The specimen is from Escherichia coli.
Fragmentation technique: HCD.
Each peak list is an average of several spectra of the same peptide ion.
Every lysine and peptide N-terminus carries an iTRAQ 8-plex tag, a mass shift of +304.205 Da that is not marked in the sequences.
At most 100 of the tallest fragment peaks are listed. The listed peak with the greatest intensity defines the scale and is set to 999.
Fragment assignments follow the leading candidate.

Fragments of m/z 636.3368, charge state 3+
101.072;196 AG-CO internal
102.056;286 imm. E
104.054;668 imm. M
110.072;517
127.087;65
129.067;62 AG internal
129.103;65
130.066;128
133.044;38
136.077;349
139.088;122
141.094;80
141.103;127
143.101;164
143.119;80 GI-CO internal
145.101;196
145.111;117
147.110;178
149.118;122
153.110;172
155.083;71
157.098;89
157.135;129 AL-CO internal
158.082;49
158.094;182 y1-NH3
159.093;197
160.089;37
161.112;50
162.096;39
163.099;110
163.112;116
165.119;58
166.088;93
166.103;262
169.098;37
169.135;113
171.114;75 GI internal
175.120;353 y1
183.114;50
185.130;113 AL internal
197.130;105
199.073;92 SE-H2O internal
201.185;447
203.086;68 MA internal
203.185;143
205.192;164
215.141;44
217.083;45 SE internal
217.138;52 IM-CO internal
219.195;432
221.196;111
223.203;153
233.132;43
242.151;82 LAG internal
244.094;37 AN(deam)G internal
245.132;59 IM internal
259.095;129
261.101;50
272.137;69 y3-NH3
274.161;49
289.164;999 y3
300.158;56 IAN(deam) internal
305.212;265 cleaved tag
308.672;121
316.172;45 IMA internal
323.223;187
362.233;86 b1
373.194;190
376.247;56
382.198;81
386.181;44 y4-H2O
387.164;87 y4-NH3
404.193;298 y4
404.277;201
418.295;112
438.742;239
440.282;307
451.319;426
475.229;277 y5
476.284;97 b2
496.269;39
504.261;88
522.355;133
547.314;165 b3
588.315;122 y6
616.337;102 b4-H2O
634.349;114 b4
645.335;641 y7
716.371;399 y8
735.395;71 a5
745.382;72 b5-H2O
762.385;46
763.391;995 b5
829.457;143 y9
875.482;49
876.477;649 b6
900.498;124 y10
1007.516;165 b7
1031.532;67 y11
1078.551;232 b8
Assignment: GNASEIMALAGIAN(deam)GGR
Conf.: 99%
Modifications: deamidation on N14 | Formula: C72[13C]7H135N24[15N]O27S | Calculated mass: 1905.9885 Da | Backbone bonds with an ion: 15 of 16 | Species: Escherichia coli | Order not shown by the fragments: none